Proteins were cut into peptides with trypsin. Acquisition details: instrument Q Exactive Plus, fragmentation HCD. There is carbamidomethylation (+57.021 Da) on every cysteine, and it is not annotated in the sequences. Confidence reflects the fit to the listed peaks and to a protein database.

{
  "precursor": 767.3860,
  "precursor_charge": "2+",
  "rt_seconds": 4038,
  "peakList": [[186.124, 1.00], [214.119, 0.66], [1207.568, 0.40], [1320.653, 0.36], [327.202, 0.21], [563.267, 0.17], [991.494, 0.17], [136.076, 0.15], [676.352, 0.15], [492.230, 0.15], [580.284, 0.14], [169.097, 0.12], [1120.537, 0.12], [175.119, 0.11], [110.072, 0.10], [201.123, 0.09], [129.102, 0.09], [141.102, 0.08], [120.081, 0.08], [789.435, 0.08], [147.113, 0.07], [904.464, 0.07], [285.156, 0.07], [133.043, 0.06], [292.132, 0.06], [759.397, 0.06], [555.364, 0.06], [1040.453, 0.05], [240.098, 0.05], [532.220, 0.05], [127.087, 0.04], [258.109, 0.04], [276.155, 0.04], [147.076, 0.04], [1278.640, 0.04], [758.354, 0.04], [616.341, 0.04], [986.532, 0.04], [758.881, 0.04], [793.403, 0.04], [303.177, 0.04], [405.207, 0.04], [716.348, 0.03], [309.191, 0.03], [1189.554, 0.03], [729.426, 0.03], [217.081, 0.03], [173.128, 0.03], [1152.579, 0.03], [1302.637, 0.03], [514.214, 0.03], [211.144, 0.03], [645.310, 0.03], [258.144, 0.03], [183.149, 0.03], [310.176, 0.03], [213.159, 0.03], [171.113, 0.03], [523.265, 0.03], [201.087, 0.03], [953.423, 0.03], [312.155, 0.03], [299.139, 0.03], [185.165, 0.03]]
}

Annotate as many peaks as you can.
a2 186.124, b2 214.119, y11 1207.568, y12 1320.653, b3 327.202, y5 563.267, y9 991.494, y6 676.352, y4 492.230, y10 1120.537, internal-LS 201.123, y1-H2O 129.102, y7 789.435, y1 147.113, y8 904.464, y2 276.155, b3-H2O 309.191, y11-H2O 1189.554, internal-SE 217.081, internal-LS-CO 173.128, y12-H2O 1302.637, y2-H2O 258.144, b3-NH3 310.176, internal-VL 213.159, internal-VL-CO 185.165

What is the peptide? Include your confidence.
NVLSESDILASEEK
Chance of being right: 0.99

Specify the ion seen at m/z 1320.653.
m/z 1320.653 is due to y12, that is, the last 12 residues (LSESDILASEEK), charge 1+.

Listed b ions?
b2 and b3.

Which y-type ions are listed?
y1, y2, y4, y5, y6, y7, y8, y9, y10, y11 and y12.

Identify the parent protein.
[2Fe-2S] ferredoxin (GL50803_0027266, E2RU02, Giardia intestinalis), residues 114 to 127.